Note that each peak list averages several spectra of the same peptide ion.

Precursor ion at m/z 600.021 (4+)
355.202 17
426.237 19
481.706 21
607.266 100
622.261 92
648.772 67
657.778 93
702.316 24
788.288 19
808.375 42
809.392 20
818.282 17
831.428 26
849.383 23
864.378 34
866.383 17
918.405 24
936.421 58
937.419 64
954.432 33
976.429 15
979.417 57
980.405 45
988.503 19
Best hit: AYKDELSEFATYDGEDHAAHK
Estimated probability: 90%
Calculated monoisotopic mass: 2396.0557 Da; Bond coverage: 8 of 20
Annotation:
355.202 17 y(3)
426.237 19 y(4)
481.706 21 y(9)-NH3++
607.266 100 b(5)
622.261 92 y(11)++
648.772 67 y(12)-H2O++
657.778 93 y(12)++
702.316 24 b(6)-H2O
788.288 19 none
808.375 42 none
809.392 20 none
818.282 17 none
831.428 26 none
849.383 23 none
864.378 34 y(8)
866.383 17 none
918.405 24 b(8)-H2O
936.421 58 b(8)
937.419 64 b(8) isotope
954.432 33 none
976.429 15 none
979.417 57 y(9)
980.405 45 y(9) isotope
988.503 19 none

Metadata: The sample derives from Zea mays. Acquired with CID fragmentation.